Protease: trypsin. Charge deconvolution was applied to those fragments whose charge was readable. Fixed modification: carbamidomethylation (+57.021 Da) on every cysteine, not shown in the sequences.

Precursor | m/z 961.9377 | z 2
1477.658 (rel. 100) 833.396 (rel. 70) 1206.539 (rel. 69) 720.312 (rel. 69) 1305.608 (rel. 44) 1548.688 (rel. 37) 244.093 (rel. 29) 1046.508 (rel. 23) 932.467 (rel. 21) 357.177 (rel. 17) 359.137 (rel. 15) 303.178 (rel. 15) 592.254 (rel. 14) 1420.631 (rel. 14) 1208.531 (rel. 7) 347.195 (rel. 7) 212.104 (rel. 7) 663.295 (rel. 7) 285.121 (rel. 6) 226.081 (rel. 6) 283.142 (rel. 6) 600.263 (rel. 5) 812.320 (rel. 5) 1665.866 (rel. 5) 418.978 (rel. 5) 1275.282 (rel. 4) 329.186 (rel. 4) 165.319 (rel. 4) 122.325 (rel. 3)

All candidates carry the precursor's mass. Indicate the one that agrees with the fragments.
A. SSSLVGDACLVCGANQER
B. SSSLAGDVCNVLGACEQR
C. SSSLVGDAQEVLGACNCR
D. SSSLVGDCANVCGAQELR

Answer B: SSSLAGDVCNVLGACEQR. Ion types: b and y; matched: 3 for A, 12 for B, 2 for C and 4 for D.

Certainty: near certain
Fragment assignments:
b3-H2O 244.093
y2 303.178
b4-H2O 357.177
y4 592.254
b7-H2O 600.263
y5 663.295
y6 720.312
y7 833.396
y8 932.467
y9 1046.508
y10 1206.539
y11 1305.608
y12 1420.631
y13 1477.658
y14 1548.688